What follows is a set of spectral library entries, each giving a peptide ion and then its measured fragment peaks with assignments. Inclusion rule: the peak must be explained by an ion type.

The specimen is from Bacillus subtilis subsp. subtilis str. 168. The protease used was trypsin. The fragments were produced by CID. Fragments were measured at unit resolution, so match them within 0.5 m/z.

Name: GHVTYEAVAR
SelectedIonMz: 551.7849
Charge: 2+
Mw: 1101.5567
data:
  195.02: 16  # b2
  276.15: 3  # b3-H2O
  294.10: 12  # b3
  395.24: 3  # b4
  416.25: 3  # y4
  540.29: 3  # b5-H2O
  543.01: 100  # parent-H2O^2+
  545.21: 5  # y5
  546.28: 2  # y5 iso1
  708.43: 9  # y6
  709.39: 2  # y6 iso1
  809.46: 37  # y7
  810.46: 15  # y7 iso1
  857.43: 2  # b8
  908.49: 23  # y8
  909.48: 12  # y8 iso1
Confidence: 99%